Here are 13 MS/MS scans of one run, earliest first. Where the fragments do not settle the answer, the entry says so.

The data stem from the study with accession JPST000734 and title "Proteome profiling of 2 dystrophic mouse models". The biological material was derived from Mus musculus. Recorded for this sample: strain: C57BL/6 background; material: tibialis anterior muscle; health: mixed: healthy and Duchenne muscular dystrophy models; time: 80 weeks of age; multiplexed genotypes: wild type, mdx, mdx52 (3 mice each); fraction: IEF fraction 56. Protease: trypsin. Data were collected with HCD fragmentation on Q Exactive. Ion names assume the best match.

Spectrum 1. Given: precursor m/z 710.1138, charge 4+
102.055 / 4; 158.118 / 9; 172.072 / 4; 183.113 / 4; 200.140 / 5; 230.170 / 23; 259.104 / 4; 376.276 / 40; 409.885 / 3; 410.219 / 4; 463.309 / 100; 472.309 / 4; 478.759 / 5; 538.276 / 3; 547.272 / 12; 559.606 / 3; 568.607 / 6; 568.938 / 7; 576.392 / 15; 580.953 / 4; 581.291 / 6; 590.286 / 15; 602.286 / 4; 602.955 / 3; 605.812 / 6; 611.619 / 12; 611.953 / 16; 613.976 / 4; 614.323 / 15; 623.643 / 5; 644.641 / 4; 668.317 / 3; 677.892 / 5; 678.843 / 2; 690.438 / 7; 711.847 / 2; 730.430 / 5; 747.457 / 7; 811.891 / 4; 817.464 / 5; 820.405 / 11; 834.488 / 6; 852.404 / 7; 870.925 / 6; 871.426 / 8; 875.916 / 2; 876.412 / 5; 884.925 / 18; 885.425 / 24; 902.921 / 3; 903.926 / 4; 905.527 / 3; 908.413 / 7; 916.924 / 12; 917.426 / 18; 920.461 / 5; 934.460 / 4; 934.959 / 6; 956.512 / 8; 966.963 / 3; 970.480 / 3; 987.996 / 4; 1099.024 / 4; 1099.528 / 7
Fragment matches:
| m/z | ion |
|---|---|
| 376.276 | y1+ |
| 463.309 | y2+ |
| 576.392 | y3+ |
| 690.438 | y4+ |
| 747.457 | y5+ |
| 834.488 | y6+ |
| 905.527 | y7+ |
| 956.512 | b6+ |
| 478.759 | b6++ |
| 614.323 | b8++ |
| 409.885 | b8+++ |
| 678.843 | b9++ |
| 852.404 | b12++ |
| 568.607 | b12+++ |
| 916.924 | b13++ |
| 611.619 | b13+++ |
| 644.641 | b14+++ |
| 668.317 | b15+++ |
| 730.430 | y5-NH3+ |
| 817.464 | y6-NH3+ |
| 605.812 | b8-NH3++ |
| 908.413 | b13-NH3++ |
| 172.072 | int GN |
| 259.104 | int SGN |
| 102.055 | immonium E |
| 230.170 | tag ion |
| 410.219 | b8+++ iso1 |
| 568.938 | b12+++ iso1 |
| 611.953 | b13+++ iso1 |
| 917.426 | b13++ iso1 |
Best hit: [TMT6plex]-RQAQQDRDEM[Oxidation]AEEVASGNLSK[TMT6plex] via the M+1 peak
Reliability: confident

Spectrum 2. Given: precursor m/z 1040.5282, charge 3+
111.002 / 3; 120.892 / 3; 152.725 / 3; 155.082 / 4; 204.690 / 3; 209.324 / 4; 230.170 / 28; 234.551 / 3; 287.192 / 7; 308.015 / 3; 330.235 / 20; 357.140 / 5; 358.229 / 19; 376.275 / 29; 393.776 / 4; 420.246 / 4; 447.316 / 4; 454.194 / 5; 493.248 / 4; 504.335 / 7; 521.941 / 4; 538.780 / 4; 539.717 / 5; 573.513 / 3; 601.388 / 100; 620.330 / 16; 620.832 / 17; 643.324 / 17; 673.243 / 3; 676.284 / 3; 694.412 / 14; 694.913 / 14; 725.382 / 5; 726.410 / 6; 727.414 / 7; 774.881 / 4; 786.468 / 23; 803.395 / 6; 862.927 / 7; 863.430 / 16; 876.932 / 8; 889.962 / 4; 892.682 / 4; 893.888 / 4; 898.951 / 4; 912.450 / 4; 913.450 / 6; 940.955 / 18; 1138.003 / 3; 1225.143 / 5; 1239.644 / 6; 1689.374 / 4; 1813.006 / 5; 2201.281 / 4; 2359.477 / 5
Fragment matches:
| m/z | ion |
|---|---|
| 376.275 | y1+ |
| 447.316 | y2+ |
| 504.335 | y3+ |
| 601.388 | y4+ |
| 786.468 | y6+ |
| 1239.644 | y11+ |
| 620.330 | y11++ |
| 898.951 | y18++ |
| 287.192 | b1+ |
| 358.229 | b2+ |
| 643.324 | b5+ |
| 493.248 | b8++ |
| 774.881 | b15++ |
| 803.395 | b16++ |
| 876.932 | b17++ |
| 912.450 | b18++ |
| 940.955 | b19++ |
| 889.962 | y18-H2O++ |
| 330.235 | a2+ |
| 155.082 | int GP |
| 357.140 | int AP[Oxidation]GD |
| 454.194 | int PP[Oxidation]GAD |
| 230.170 | tag ion |
| 620.832 | y11++ iso1 |
Best hit: [TMT6plex]-GAP[Oxidation]GDRGEAGPP[Oxidation]GPAGFAGPP[Oxidation]GADGQPGAK[TMT6plex]
Reliability: leaning

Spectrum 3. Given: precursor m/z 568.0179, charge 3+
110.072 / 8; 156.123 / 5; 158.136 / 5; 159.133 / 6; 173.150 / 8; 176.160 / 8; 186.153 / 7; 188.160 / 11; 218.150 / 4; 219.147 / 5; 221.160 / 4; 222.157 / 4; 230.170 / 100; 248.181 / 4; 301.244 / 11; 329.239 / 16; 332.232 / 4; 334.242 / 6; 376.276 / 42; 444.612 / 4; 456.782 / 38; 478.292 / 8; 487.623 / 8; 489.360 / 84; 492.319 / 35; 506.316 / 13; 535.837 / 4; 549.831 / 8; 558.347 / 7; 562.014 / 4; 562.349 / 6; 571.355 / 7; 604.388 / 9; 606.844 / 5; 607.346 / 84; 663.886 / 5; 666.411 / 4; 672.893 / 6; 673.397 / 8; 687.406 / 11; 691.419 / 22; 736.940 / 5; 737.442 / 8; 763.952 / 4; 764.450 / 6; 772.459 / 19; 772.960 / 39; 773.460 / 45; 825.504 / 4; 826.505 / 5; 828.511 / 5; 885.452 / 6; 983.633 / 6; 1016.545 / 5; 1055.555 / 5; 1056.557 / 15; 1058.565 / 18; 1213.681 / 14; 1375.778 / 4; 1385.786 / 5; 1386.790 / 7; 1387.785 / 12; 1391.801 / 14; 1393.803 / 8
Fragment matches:
| m/z | ion |
|---|---|
| 376.276 | y1+ |
| 489.360 | y2+ |
| 604.388 | y3+ |
| 691.419 | y4+ |
| 1016.545 | y7+ |
| 687.406 | y8++ |
| 329.239 | b1+ |
| 456.782 | b4++ |
| 506.316 | b5++ |
| 549.831 | b6++ |
| 1213.681 | b7+ |
| 607.346 | b7++ |
| 663.886 | b8++ |
| 773.460 | y5-NH3+ |
| 301.244 | a1+ |
| 562.014 | p-H2O+++ |
| 230.170 | tag ion |
| 562.349 | p-H2O+++ iso1 |
Best hit: [TMT6plex]-VK[TMT6plex]D[Dehydrated]EVSDLK[TMT6plex]
Reliability: leaning
Not ruled out: [TMT6plex]-VK[TMT6plex]DE[Dehydrated]VSDLK[TMT6plex] (doubtful)

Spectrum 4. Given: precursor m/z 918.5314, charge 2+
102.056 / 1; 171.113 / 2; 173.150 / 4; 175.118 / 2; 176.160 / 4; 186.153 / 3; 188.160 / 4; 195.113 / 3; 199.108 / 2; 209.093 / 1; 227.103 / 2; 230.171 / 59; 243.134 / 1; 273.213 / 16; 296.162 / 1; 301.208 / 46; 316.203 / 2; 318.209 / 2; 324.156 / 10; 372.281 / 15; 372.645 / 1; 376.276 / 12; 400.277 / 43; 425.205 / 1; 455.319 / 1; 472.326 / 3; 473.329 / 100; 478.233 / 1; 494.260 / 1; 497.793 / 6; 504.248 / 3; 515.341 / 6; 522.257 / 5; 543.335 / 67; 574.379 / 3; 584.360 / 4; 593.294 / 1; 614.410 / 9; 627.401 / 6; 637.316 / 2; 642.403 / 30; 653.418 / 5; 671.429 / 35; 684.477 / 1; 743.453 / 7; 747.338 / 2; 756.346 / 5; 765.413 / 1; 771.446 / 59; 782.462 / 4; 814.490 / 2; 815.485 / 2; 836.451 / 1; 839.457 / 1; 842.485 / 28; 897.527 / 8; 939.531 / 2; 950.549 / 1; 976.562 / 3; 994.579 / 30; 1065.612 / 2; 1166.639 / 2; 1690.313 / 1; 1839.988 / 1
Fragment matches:
| m/z | ion |
|---|---|
| 376.276 | y1+ |
| 473.329 | y2+ |
| 574.379 | y3+ |
| 671.429 | y4+ |
| 897.527 | y6+ |
| 994.579 | y7+ |
| 497.793 | y7++ |
| 1065.612 | y8+ |
| 301.208 | b1+ |
| 400.277 | b2+ |
| 543.335 | b3+ |
| 642.403 | b4+ |
| 771.446 | b5+ |
| 842.485 | b6+ |
| 939.531 | b7+ |
| 455.319 | y2-H2O+ |
| 653.418 | y4-H2O+ |
| 782.462 | y5-H2O+ |
| 976.562 | y7-H2O+ |
| 273.213 | a1+ |
| 372.281 | a2+ |
| 515.341 | a3+ |
| 614.410 | a4+ |
| 743.453 | a5+ |
| 814.490 | a6+ |
| 171.113 | int PT-CO |
| 195.113 | int PP |
| 199.108 | int PT |
| 209.093 | int PE-H2O |
| 227.103 | int PE |
| 243.134 | int VE[Methyl] |
| 296.162 | int PTP |
| 324.156 | int PPE |
| 425.205 | int PEPT |
| 522.257 | int PPEPT |
| 102.056 | immonium E |
| 230.171 | tag ion |
Best hit: [TMT6plex]-AVE[Methyl]VEAPPEPTPK[TMT6plex]
Reliability: fairly confident

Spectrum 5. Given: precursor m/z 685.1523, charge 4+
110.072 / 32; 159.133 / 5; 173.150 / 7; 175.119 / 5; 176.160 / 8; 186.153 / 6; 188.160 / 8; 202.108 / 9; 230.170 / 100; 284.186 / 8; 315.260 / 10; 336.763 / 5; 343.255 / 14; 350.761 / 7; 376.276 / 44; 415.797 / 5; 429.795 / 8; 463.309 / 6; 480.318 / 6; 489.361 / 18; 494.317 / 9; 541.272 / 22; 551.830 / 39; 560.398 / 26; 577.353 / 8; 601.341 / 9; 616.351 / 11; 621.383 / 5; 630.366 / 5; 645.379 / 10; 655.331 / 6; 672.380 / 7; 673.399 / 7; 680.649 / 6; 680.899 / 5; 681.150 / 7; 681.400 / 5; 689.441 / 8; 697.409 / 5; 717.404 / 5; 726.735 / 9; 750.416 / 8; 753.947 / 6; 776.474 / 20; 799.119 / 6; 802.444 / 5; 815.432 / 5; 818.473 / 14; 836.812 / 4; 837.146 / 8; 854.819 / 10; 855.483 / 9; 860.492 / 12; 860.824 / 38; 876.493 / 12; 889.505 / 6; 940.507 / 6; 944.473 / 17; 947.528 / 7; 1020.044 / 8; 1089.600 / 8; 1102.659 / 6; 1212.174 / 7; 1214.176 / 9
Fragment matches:
| m/z | ion |
|---|---|
| 376.276 | y1+ |
| 489.361 | y2+ |
| 560.398 | y3+ |
| 689.441 | y4+ |
| 776.474 | y5+ |
| 697.409 | y8++ |
| 753.947 | y9++ |
| 818.473 | y10++ |
| 940.507 | y12++ |
| 799.119 | y15+++ |
| 343.255 | b1+ |
| 350.761 | b2++ |
| 429.795 | b4++ |
| 494.317 | b5++ |
| 1102.659 | b6+ |
| 551.830 | b6++ |
| 616.351 | b7++ |
| 1089.600 | b13++ |
| 726.735 | b13+++ |
| 750.416 | b14+++ |
| 315.260 | a1+ |
| 680.649 | p-H2O++++ |
| 680.899 | p-NH3++++ |
| 645.379 | int K[TMT6plex]GTE |
| 230.170 | tag ion |
| 681.150 | p-NH3++++ iso1 |
| 681.400 | p-NH3++++ iso2 |
Best hit: [TMT6plex]-LK[TMT6plex]GTEDELD[Dehydrated]K[TMT6plex]YSEALK[TMT6plex]
Reliability: fairly confident

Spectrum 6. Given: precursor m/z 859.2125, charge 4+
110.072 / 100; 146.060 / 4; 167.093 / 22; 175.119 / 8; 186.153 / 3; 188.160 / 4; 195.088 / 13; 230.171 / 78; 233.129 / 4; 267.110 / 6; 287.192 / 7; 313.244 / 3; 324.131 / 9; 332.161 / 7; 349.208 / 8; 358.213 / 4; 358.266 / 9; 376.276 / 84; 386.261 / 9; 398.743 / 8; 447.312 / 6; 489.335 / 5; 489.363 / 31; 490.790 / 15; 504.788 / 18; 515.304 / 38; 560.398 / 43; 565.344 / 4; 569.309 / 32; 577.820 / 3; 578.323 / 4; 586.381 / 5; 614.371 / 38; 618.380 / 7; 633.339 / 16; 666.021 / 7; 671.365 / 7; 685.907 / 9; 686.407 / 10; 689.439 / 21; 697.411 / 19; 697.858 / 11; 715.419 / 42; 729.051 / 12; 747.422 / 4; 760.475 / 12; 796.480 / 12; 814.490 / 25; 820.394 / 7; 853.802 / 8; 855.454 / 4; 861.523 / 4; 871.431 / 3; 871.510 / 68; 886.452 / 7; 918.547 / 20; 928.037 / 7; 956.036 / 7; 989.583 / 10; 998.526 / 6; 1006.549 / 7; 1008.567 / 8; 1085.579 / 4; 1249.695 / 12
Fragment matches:
| m/z | ion |
|---|---|
| 376.276 | y1+ |
| 489.363 | y2+ |
| 560.398 | y3+ |
| 689.439 | y4+ |
| 760.475 | y5+ |
| 861.523 | y6+ |
| 918.547 | y7+ |
| 989.583 | y8+ |
| 1249.695 | y10+ |
| 956.036 | y14++ |
| 287.192 | b1+ |
| 386.261 | b2+ |
| 515.304 | b3+ |
| 614.371 | b4+ |
| 715.419 | b5+ |
| 814.490 | b6+ |
| 871.510 | b7+ |
| 1008.567 | b8+ |
| 504.788 | b8++ |
| 569.309 | b9++ |
| 633.339 | b10++ |
| 697.858 | b11++ |
| 729.051 | b16+++ |
| 697.411 | b5-H2O+ |
| 796.480 | b6-H2O+ |
| 358.266 | a2+ |
| 586.381 | a4+ |
| 167.093 | int GH-CO |
| 195.088 | int GH |
| 267.110 | int HE |
| 324.131 | int GHE |
| 332.161 | int PYA |
| 110.072 | immonium H |
| 230.171 | tag ion |
Best hit: [TMT6plex]-GVEVTVGHEQEEGGK[TMT6plex]W[Trp->Kynurenin]PYAGTAEAIK[TMT6plex]
Reliability: fairly confident

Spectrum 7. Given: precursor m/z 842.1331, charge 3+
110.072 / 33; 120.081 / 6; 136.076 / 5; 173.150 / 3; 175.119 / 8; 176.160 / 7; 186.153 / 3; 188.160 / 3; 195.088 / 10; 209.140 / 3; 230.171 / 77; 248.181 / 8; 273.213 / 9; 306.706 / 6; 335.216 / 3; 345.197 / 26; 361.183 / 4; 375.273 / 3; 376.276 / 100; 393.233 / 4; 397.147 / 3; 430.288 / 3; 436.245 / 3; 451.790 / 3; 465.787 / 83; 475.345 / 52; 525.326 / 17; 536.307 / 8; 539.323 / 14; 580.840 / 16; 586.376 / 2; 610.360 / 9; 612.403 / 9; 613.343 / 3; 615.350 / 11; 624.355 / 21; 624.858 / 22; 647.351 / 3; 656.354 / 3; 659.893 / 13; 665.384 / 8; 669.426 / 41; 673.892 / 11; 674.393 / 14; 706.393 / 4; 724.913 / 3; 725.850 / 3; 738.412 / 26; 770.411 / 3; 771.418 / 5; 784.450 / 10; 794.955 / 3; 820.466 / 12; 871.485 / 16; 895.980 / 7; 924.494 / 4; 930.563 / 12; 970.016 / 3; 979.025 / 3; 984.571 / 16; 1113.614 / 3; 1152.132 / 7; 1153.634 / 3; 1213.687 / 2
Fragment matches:
| m/z | ion |
|---|---|
| 376.276 | y1+ |
| 475.345 | y2+ |
| 612.403 | y3+ |
| 306.706 | y3++ |
| 669.426 | y4+ |
| 335.216 | y4++ |
| 784.450 | y5+ |
| 871.485 | y6+ |
| 436.245 | y6++ |
| 984.571 | y7+ |
| 1113.614 | y8+ |
| 345.197 | b1+ |
| 930.563 | b4+ |
| 465.787 | b4++ |
| 539.323 | b5++ |
| 656.354 | b7++ |
| 770.411 | b9++ |
| 647.351 | b7-H2O++ |
| 430.288 | a2+ |
| 820.466 | p-CH4SO+++ |
| 195.088 | int GH |
| 397.147 | int SDGH |
| 586.376 | int LK[TMT6plex]D |
| 110.072 | immonium H |
| 120.081 | immonium F |
| 230.171 | tag ion |
Best hit: [TMT6plex]-DLK[TMT6plex]DFM[Oxidation]SVELSDGHVK[TMT6plex] via the M+1 peak
Reliability: confident

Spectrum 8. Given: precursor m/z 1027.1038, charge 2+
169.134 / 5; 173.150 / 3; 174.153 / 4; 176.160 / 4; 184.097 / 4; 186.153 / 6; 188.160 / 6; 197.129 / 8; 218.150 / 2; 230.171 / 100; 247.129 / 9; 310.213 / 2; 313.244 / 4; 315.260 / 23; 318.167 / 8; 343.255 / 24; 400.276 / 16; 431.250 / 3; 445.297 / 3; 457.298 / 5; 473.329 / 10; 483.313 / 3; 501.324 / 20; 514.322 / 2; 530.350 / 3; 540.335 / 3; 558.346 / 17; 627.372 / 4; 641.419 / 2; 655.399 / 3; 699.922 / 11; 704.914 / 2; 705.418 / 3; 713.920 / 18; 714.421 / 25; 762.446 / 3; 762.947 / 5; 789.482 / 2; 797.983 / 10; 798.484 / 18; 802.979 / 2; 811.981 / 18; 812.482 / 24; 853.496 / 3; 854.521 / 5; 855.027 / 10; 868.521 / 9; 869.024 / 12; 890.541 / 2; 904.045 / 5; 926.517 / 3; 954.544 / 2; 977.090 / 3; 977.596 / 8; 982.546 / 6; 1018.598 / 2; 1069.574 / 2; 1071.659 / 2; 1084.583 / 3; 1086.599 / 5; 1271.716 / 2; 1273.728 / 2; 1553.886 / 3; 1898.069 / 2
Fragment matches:
| m/z | ion |
|---|---|
| 1071.659 | y7+ |
| 343.255 | b1+ |
| 400.276 | b2+ |
| 501.324 | b3+ |
| 558.346 | b4+ |
| 655.399 | b5+ |
| 853.496 | b7+ |
| 982.546 | b8+ |
| 1069.574 | b9+ |
| 483.313 | b3-H2O+ |
| 540.335 | b4-H2O+ |
| 315.260 | a1+ |
| 473.329 | a3+ |
| 530.350 | a4+ |
| 954.544 | a8+ |
| 1018.598 | p-NH3++ |
| 310.213 | int PVI |
| 230.171 | tag ion |
Best hit: [TMT6plex]-IGTGPPTESK[Succinyl]PVIAK[TMT6plex]
Reliability: fairly confident

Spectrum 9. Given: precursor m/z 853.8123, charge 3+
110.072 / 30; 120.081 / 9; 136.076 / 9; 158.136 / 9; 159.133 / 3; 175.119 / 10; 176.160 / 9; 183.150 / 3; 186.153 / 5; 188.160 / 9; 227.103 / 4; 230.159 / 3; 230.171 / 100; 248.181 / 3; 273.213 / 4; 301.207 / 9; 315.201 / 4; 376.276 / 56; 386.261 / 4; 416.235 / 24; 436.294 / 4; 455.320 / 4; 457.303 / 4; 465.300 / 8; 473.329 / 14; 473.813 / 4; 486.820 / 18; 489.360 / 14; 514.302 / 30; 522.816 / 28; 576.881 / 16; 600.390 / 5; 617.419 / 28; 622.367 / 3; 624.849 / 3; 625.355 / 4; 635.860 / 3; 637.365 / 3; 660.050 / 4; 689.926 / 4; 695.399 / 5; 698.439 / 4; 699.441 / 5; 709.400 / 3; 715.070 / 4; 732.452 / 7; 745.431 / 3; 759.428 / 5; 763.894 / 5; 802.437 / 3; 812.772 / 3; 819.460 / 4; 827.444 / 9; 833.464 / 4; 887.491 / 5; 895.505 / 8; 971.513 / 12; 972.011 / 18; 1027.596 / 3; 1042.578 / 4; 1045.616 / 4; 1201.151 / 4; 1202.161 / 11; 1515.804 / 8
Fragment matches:
| m/z | ion |
|---|---|
| 376.276 | y1+ |
| 489.360 | y2+ |
| 617.419 | y3+ |
| 732.452 | y4+ |
| 895.505 | y5+ |
| 1042.578 | y6+ |
| 715.070 | y13+++ |
| 301.207 | b1+ |
| 416.235 | b2+ |
| 465.300 | b4++ |
| 522.816 | b5++ |
| 635.860 | b7++ |
| 709.400 | b8++ |
| 971.513 | b12++ |
| 600.390 | y3-NH3+ |
| 1027.596 | b5-NH3+ |
| 514.302 | b5-NH3++ |
| 273.213 | a1+ |
| 227.103 | int PE |
| 120.081 | immonium F |
| 136.076 | immonium Y |
| 230.171 | tag ion |
| 972.011 | b12++ iso1 |
Best hit: [TMT6plex]-ADK[TMT6plex]RDPEFVFYDQLK[TMT6plex] via the M+1 peak
Reliability: confident

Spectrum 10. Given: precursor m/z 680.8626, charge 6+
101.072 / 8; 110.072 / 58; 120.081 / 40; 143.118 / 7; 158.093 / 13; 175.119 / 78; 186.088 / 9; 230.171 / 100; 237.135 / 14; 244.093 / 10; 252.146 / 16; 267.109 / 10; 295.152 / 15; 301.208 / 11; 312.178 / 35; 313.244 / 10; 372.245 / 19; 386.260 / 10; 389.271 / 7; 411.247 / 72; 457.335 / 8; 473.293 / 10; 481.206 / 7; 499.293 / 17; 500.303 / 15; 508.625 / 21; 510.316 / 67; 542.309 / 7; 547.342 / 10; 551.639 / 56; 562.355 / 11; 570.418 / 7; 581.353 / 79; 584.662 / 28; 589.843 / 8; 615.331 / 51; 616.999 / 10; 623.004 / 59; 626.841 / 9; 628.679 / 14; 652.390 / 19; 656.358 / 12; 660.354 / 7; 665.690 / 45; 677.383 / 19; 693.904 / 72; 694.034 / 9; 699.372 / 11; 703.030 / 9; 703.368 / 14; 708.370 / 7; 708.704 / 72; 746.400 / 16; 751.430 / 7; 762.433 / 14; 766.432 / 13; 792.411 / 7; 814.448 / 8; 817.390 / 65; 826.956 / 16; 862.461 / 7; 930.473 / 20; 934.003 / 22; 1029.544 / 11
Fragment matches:
| m/z | ion |
|---|---|
| 175.119 | y1+ |
| 312.178 | y2+ |
| 411.247 | y3+ |
| 510.316 | y4+ |
| 581.353 | y5+ |
| 652.390 | y6+ |
| 766.432 | y7+ |
| 814.448 | y13++ |
| 301.208 | b1+ |
| 372.245 | b2+ |
| 500.303 | b3+ |
| 615.331 | b4+ |
| 817.390 | b6+ |
| 930.473 | b7+ |
| 1029.544 | b8+ |
| 693.904 | b9++ |
| 762.433 | b10++ |
| 508.625 | b10+++ |
| 826.956 | b11++ |
| 551.639 | b11+++ |
| 584.662 | b12+++ |
| 934.003 | b13++ |
| 623.004 | b13+++ |
| 665.690 | b14+++ |
| 708.704 | b15+++ |
| 746.400 | b16+++ |
| 158.093 | y1-NH3+ |
| 295.152 | y2-NH3+ |
| 186.088 | int GQ |
| 237.135 | int VH |
| 244.093 | int QD |
| 267.109 | int HE |
| 457.335 | int VK[TMT6plex] |
| 473.293 | int K[TMT6plex]N[Deamidated] |
| 481.206 | int HEVD |
| 562.355 | int GFK[TMT6plex] |
| 570.418 | int LVK[TMT6plex] |
| 677.383 | int DGFK[TMT6plex] |
| 101.072 | immonium Q |
| 110.072 | immonium H |
| 120.081 | immonium F |
| 230.171 | tag ion |
Best hit: [TMT6plex]-AAQDSDLVK[TMT6plex]HEVDQELTDGFK[TMT6plex]N[Deamidated]GQNAAVVHR
Reliability: leaning
Not ruled out: [TMT6plex]-AAQDSDLVK[TMT6plex]HEVDQELTDGFK[TMT6plex]NGQ[Deamidated]NAAVVHR (doubtful)

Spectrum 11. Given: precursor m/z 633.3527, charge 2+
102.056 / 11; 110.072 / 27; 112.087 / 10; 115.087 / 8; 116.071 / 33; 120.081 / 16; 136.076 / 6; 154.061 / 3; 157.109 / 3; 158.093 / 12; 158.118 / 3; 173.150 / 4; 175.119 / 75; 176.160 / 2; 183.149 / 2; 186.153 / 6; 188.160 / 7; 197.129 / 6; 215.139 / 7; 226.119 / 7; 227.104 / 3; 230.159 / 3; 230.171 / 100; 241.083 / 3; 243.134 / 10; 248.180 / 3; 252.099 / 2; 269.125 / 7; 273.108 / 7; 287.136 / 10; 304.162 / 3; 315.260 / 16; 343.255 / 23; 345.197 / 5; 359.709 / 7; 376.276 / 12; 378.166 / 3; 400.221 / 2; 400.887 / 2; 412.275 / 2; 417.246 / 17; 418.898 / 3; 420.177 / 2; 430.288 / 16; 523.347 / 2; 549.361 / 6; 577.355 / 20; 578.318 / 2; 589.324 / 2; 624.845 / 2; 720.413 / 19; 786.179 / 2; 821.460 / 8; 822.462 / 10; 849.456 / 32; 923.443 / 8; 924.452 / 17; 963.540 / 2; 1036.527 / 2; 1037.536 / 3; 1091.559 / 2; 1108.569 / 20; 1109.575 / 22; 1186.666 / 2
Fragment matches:
| m/z | ion |
|---|---|
| 175.119 | y1+ |
| 304.162 | y2+ |
| 417.246 | y3+ |
| 923.443 | y7+ |
| 343.255 | b1+ |
| 430.288 | b2+ |
| 577.355 | b3+ |
| 720.413 | b4+ |
| 849.456 | b5+ |
| 157.109 | y1-H2O+ |
| 158.093 | y1-NH3+ |
| 287.136 | y2-NH3+ |
| 400.221 | y3-NH3+ |
| 412.275 | b2-H2O+ |
| 315.260 | a1+ |
| 549.361 | a3+ |
| 821.460 | a5+ |
| 215.139 | int EI-CO |
| 243.134 | int EI |
| 273.108 | int E[Methyl]E |
| 378.166 | int SFE[Methyl] |
| 420.177 | int FE[Methyl]E |
| 102.056 | immonium E |
| 112.087 | immonium R-NH3 |
| 120.081 | immonium F |
| 230.171 | tag ion |
Best hit: [TMT6plex]-LSFE[Methyl]EIER
Reliability: fairly confident

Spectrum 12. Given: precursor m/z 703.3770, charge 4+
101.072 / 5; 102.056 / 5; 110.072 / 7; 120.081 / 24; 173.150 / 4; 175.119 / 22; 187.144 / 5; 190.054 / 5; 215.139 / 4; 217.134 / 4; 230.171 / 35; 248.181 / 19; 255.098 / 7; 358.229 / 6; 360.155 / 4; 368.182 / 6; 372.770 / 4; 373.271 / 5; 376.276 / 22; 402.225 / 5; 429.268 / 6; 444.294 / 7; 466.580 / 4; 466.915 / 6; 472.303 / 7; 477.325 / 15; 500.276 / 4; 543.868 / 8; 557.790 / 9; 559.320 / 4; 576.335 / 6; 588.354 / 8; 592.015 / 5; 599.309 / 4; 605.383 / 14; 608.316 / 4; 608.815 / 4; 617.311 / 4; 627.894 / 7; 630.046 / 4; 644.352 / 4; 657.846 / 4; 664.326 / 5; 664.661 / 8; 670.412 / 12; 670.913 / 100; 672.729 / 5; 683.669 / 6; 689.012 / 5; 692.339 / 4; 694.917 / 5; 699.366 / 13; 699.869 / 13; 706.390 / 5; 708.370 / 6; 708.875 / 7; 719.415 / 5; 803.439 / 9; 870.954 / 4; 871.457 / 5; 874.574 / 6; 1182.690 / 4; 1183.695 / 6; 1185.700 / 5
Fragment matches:
| m/z | ion |
|---|---|
| 175.119 | y1+ |
| 444.294 | y4+ |
| 559.320 | y5+ |
| 706.390 | y6+ |
| 803.439 | y7+ |
| 402.225 | y7++ |
| 500.276 | b4++ |
| 557.790 | b5++ |
| 608.316 | b6++ |
| 657.846 | b7++ |
| 708.370 | b8++ |
| 599.309 | b6-H2O++ |
| 699.366 | b8-H2O++ |
| 870.954 | b11-H2O++ |
| 360.155 | int PFD |
| 102.056 | immonium E |
| 110.072 | immonium H |
| 120.081 | immonium F |
| 230.171 | tag ion |
| 608.815 | b6++ iso1 |
| 699.869 | b8-H2O++ iso1 |
| 708.875 | b8++ iso1 |
| 871.457 | b11-H2O++ iso1 |
Best hit: [TMT6plex]-C[Carbamidomethyl]HK[TMT6plex]DDTVTIETVFPFDVAVR via the M+3 peak
Reliability: confident

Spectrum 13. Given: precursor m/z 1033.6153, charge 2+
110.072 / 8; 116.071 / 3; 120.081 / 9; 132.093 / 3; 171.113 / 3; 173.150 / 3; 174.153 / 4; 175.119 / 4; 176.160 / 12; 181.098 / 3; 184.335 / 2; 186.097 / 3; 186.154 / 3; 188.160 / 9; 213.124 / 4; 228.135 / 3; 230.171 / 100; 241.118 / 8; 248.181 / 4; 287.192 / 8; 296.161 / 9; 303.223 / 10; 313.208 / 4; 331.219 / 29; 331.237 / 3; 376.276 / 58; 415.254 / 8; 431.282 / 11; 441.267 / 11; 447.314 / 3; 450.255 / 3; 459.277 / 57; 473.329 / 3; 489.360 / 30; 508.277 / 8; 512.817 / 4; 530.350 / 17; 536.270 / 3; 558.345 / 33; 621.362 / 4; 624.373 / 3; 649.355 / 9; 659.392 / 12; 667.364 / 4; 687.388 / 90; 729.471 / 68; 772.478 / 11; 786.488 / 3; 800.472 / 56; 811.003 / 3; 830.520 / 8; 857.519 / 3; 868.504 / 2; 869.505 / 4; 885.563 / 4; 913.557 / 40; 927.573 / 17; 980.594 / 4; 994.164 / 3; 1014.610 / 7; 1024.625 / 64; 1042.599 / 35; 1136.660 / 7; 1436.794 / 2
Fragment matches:
| m/z | ion |
|---|---|
| 376.276 | y1+ |
| 489.360 | y2+ |
| 729.471 | y4+ |
| 830.520 | y5+ |
| 927.573 | y6+ |
| 1024.625 | y7+ |
| 512.817 | y7++ |
| 868.504 | y13++ |
| 331.219 | b1+ |
| 459.277 | b2+ |
| 558.345 | b3+ |
| 687.388 | b4+ |
| 800.472 | b5+ |
| 913.557 | b6+ |
| 1042.599 | b7+ |
| 441.267 | b2-H2O+ |
| 303.223 | a1+ |
| 431.282 | a2+ |
| 530.350 | a3+ |
| 659.392 | a4+ |
| 772.478 | a5+ |
| 885.563 | a6+ |
| 1014.610 | a7+ |
| 213.124 | int PE[Methyl]-CO |
| 228.135 | int QV |
| 241.118 | int PE[Methyl] |
| 296.161 | int PPT |
| 536.270 | int PPTPE[Methyl] |
| 649.355 | int PPTPE[Methyl]L |
| 230.171 | tag ion |
Best hit: [TMT6plex]-TQVELLEPPTPE[Methyl]LK[TMT6plex]
Reliability: fairly confident